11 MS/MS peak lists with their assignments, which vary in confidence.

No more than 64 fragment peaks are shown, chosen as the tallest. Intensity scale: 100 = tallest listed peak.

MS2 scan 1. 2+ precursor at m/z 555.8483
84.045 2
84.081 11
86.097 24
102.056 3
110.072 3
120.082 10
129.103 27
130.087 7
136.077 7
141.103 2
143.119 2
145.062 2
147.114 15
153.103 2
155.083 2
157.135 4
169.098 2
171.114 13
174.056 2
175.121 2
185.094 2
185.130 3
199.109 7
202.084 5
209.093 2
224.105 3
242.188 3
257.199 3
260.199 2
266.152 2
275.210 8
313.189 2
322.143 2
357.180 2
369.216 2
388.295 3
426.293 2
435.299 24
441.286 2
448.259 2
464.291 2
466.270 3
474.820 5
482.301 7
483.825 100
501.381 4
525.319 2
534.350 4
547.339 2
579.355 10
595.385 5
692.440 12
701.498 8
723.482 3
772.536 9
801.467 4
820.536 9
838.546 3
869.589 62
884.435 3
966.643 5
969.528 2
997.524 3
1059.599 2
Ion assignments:
mz,ion
84.081,immonium K-NH3
86.097,immonium L/I
129.103,y1-H2O
130.087,y1-NH3
141.103,int(PA-CO)
147.114,y1
169.098,int(PA)
242.188,int(IK)
257.199,y2-H2O
266.152,int(PPA)
275.210,y2
369.216,int(PASI)
388.295,y3
426.293,y8-H2O^2+
435.299,y8^2+
466.270,int(PPASI)
474.820,y9-H2O^2+
482.301,b9^2+
483.825,y9^2+
501.381,y4
579.355,int(PPASIL)
595.385,int(PASILI)
701.498,y6
772.536,y7
869.589,y8
966.643,y9
Peptide matches:
  (+42.01)-TPPASILIKK at M+1 (very likely)
Bonds covered: 8 of 9; Neutral mass: 1109.682 Da (M+1 peak); Order not fixed by the main ion series: S5-I6

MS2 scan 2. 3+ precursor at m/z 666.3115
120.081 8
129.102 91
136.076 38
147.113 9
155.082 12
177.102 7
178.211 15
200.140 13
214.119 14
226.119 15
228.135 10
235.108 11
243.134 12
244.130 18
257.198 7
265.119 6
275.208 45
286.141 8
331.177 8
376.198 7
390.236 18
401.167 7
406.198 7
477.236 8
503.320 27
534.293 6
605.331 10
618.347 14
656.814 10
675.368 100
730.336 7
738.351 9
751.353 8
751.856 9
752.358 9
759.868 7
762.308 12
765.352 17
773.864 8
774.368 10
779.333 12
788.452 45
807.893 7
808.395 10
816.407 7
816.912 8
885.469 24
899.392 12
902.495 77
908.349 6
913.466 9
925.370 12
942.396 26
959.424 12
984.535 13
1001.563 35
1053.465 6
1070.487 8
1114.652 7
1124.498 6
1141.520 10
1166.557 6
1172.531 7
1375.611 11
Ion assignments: nothing assigned
Peptide matches: no peptide assigned
Neutral mass: 1995.913 Da

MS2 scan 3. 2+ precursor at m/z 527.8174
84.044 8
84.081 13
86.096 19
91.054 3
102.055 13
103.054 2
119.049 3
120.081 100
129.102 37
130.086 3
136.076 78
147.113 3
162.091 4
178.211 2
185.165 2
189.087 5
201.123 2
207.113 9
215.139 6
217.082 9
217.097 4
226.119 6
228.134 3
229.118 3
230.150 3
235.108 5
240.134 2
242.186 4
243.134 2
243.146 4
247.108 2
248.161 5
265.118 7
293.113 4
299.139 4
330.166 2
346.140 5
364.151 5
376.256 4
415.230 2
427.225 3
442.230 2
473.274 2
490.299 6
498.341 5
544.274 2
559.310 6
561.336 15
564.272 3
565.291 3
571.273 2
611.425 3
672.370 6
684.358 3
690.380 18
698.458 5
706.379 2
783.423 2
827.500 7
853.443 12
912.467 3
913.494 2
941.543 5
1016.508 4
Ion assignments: nothing assigned
Peptide matches: unidentified
Neutral mass: 1053.620 Da

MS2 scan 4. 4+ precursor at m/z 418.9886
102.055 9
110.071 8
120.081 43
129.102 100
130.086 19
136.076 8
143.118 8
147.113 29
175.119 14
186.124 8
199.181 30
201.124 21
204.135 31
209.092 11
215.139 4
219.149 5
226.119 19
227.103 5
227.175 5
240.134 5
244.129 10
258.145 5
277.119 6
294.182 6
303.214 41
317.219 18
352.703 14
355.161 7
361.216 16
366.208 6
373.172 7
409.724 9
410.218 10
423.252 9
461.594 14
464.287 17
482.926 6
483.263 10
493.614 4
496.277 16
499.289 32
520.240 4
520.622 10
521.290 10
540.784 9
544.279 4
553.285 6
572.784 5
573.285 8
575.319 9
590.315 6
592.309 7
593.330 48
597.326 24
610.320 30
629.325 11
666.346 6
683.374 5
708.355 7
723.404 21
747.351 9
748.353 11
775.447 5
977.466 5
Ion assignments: nothing assigned
Peptide matches: none found
Neutral mass: 1671.925 Da

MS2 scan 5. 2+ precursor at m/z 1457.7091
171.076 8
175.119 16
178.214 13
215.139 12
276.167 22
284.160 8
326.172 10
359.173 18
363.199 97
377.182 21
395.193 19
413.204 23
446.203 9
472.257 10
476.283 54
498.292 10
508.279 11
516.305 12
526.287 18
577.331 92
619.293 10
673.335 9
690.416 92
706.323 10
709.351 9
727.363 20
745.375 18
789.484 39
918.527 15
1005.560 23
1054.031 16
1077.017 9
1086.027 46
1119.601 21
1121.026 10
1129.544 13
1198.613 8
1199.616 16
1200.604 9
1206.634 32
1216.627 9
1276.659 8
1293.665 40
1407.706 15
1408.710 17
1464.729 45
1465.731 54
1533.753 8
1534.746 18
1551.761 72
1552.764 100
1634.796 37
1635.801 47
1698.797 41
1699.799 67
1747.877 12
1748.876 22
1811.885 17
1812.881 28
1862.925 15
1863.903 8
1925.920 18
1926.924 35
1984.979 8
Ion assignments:
mz,ion
175.119,y1
215.139,a2
276.167,y2
326.172,b3-H2O
359.173,int(PFN)
363.199,y3
413.204,b4-H2O
446.203,int(NSPF)
472.257,int(PFNL)
476.283,y4
526.287,b5-H2O
577.331,y5
619.293,int(PFNLM(+15.99))
690.416,y6
706.323,int(PFNLM(+15.99)S)
727.363,b7-H2O
745.375,b7
789.484,y7
918.527,y8
1005.560,y9
1077.017,y20-NH3^2+
1119.601,y10
1198.613,b11-H2O
1206.634,y11
1216.627,b11
1293.665,y12
1407.706,y13
1408.710,y13 M+1
1464.729,y14
1465.731,y14 M+1
1533.753,y15-H2O
1534.746,y15-NH3
1551.761,y15
1552.764,y15 M+1
1634.796,y16-CH4SO
1635.801,y16-CH4SO M+1
1698.797,y16
1699.799,y16 M+1
1747.877,y17-CH4SO
1748.876,y17-CH4SO M+1
1811.885,y17
1812.881,y17 M+1
1925.920,y18
1926.924,y18 M+1
Peptide matches:
  ELTSLNSPFNLM(+15.99)SGNSSNSEVLTLSTR (near certain)
Bonds covered: 19 of 26; Neutral mass: 2913.404 Da; Order not fixed by the main ion series: E1-S7, P8-F9

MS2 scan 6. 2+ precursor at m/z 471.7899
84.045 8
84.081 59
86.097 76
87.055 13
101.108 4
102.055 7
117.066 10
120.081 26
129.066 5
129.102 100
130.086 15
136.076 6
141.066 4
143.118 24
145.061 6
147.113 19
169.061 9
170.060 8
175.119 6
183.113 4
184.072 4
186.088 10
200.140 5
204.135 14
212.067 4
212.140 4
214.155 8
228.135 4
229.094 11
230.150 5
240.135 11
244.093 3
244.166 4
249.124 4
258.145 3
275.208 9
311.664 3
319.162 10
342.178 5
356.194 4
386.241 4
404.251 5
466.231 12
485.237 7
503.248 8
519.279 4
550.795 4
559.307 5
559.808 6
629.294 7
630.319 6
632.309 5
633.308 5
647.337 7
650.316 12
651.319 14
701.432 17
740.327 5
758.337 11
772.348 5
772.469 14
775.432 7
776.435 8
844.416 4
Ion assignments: nothing assigned
Peptide matches: no peptide assigned
Neutral mass: 941.565 Da

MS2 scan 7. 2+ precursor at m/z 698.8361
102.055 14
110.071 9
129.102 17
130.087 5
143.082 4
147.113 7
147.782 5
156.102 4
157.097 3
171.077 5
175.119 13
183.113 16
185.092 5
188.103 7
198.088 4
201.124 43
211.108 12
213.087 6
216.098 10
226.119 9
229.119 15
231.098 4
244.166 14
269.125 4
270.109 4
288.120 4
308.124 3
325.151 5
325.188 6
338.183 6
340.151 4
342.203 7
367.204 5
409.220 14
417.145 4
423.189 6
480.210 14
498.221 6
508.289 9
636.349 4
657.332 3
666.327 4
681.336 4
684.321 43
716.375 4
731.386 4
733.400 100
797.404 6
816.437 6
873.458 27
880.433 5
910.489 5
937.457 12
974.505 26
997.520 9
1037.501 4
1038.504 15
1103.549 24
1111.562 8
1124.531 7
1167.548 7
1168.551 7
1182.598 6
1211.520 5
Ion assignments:
mz,ion
102.055,a1
175.119,y1
201.124,a2
211.108,b2-H2O
213.087,int(ET-H2O)
226.119,int(PQ)
229.119,b2
231.098,int(ET)
270.109,int(ETG-H2O)
288.120,int(ETG)
325.188,int(PQV)
338.183,y2
340.151,b3-H2O
367.204,y6^2+
409.220,y3
498.221,b5-H2O
508.289,y4
636.349,y5
666.327,prec-CH4SO^2+
716.375,y6-NH3
733.400,y6
816.437,y7-CH4SO
873.458,y8-CH4SO
880.433,y7
937.457,y8
974.505,y9-CH4SO
1038.504,y9
1103.549,y10-CH4SO
1167.548,y10
1168.551,y10 M+1
Peptide matches:
  EVETGM(+15.99)PQVAYR at M+1 (near certain)
Bonds covered: 10 of 11; Neutral mass: 1395.658 Da (M+1 peak); Order not fixed by the main ion series: E1-V2

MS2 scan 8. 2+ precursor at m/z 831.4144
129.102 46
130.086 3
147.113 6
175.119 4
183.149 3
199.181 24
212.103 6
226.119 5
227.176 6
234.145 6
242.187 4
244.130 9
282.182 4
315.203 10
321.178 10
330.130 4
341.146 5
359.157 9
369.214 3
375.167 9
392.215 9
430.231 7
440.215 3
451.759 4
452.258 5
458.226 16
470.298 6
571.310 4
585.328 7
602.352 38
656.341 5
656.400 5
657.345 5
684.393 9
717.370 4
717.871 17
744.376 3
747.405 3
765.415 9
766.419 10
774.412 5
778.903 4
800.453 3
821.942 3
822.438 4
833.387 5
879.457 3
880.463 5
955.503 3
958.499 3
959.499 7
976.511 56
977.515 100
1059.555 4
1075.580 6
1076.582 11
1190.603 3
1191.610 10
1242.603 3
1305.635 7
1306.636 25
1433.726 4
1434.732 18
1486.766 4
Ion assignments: nothing assigned
Peptide matches: unidentified
Neutral mass: 1660.814 Da

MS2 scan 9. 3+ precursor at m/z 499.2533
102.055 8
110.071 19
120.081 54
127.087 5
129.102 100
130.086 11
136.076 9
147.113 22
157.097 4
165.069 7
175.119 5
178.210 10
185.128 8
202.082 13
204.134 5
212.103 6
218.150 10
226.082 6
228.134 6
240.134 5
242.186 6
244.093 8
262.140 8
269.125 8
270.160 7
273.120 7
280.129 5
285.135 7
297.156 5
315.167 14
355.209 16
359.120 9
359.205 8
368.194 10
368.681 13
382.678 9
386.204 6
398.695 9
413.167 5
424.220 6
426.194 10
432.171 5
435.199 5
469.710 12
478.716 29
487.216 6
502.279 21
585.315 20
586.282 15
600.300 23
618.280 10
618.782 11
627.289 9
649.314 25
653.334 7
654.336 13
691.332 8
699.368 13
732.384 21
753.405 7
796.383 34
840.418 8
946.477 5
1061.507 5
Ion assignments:
mz,ion
110.071,immonium H
120.081,immonium F
129.102,y1-H2O
130.086,y1-NH3
147.113,y1
218.150,y2
242.186,b2
355.209,y3
359.120,int(QDD)
398.695,y6^2+
432.171,int(M(+15.99)FH)
487.216,int(KQDD)
502.279,y4
585.315,y5-CH4SO
600.300,b5
618.280,y10-H2O^2+
618.782,y10-H2O^2+ M+1
627.289,y10^2+
649.314,y5
691.332,y11^2+
699.368,b6
732.384,y6-CH4SO
796.383,y6
946.477,y8-CH4SO
1061.507,y9-CH4SO
Peptide matches:
  LKQDDVFM(+15.99)FHAK at M+1 (near certain)
Bonds covered: 9 of 11; Neutral mass: 1494.738 Da (M+1 peak); Order not fixed by the main ion series: Q3-D5

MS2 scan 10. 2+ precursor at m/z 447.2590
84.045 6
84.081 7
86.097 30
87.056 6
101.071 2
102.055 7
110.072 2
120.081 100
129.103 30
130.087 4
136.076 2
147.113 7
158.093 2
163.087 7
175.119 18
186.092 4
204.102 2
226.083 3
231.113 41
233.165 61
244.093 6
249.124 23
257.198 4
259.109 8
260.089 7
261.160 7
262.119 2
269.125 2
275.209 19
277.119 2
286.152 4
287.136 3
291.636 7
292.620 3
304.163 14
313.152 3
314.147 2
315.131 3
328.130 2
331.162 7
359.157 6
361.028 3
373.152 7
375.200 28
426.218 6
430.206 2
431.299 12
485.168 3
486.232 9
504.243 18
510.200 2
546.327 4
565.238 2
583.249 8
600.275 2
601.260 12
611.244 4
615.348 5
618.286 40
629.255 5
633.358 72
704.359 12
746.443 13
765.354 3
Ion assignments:
mz,ion
84.081,immonium K-NH3
120.081,immonium F
129.103,y1-H2O
130.087,y1-NH3
147.113,y1
231.113,b2-H2O
249.124,b2
431.299,y4
546.327,y5
746.443,y7
Peptide matches:
  FTVN(+0.98)GKVK (very likely)
  FTVN(+0.98)GVKK (long shot)
Bonds covered: 5 of 7; Neutral mass: 892.503 Da; Order not fixed by the main ion series: G5-V7

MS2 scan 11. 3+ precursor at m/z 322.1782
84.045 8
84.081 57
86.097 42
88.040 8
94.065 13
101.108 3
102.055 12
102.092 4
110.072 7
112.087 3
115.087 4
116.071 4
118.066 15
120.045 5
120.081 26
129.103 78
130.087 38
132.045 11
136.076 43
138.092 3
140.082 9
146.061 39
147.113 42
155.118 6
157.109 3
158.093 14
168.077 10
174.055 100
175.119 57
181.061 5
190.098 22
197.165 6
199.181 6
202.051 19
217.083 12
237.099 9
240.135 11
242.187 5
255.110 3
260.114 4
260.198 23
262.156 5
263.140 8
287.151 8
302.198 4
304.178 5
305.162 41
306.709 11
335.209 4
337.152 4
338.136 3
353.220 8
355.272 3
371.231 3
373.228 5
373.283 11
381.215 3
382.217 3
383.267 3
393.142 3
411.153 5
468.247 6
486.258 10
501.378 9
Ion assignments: nothing assigned
Peptide matches: no peptide assigned
Neutral mass: 963.513 Da

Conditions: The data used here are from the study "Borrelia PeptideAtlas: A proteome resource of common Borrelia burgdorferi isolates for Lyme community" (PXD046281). The sample analysed here came from Borreliella burgdorferi. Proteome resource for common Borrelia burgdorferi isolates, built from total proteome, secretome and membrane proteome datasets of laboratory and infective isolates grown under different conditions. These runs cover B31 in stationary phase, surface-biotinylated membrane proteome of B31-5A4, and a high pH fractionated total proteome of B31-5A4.